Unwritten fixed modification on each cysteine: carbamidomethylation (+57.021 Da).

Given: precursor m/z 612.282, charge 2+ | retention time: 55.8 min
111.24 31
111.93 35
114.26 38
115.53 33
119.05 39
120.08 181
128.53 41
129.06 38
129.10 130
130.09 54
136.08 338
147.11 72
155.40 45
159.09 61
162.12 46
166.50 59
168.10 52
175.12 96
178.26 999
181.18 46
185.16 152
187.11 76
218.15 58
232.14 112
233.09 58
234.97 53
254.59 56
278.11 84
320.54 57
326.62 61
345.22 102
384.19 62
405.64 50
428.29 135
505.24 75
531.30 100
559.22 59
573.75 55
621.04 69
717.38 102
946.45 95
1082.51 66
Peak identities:
Imm-Y 136.08
Imm-W 159.09
y1 175.12
y2 232.14
b2 278.11
y3 345.22
y4 531.30
y5 717.38
y7 946.45
Peptide candidates: {"YNNDWWIGR": 0.99}
Calculated mass: 1222.5520 Da
Share of listed intensity explained: 26%
Bonds covered: 6 of 8
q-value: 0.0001
Measured neutral mass: 1222.549 Da

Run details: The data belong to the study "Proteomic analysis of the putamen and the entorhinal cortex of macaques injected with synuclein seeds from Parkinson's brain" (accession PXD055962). Sample details: organism: Papio (baboon). Digestion: trypsin. Recorded with HCD fragmentation (instrument: Orbitrap Fusion Lumos).